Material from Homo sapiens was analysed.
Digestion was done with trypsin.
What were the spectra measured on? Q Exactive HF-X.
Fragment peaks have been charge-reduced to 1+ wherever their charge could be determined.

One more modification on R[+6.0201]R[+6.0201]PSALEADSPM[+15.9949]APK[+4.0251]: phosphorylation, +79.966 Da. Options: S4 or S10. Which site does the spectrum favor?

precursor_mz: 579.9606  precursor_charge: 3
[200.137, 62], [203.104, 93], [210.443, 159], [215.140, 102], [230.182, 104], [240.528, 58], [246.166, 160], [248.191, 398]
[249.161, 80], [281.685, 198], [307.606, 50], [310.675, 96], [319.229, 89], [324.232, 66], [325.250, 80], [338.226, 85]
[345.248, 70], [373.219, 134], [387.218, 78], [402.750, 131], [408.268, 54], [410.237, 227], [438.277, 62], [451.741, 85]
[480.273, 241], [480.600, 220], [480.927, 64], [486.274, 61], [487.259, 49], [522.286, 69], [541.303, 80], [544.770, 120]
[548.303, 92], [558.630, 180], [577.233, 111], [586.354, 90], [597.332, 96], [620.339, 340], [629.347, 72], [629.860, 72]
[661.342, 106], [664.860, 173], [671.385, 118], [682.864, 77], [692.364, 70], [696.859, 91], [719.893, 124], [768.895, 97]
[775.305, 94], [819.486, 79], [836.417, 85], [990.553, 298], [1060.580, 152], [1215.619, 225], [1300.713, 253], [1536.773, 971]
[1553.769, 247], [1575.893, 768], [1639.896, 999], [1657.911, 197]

A fit to b7^2+ at 451.741, b9^2+ at 544.770 and y8 at 836.417 is obtained with S4 and not with S10. Result: site S4, R[+6.0201]R[+6.0201]PS[+79.9663]ALEADSPM[+15.9949]APK[+4.0251].

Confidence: 99%
Fragment assignments:
230.18 → y2-H2O
246.17 → b4-H3PO4^2+
248.19 → y2
281.69 → b5-H3PO4^2+
319.23 → y3
325.25 → b2
338.23 → b6-H3PO4^2+
387.22 → b6^2+
402.75 → b7-H3PO4^2+
438.28 → b8-H3PO4^2+
451.74 → b7^2+
487.26 → b8^2+
544.77 → b9^2+
558.63 → prec-CH4SO^3+
586.35 → y6-CH4SO
661.34 → b12-H3PO4^2+
696.86 → b13-H3PO4^2+
836.42 → y8
990.55 → b9-H3PO4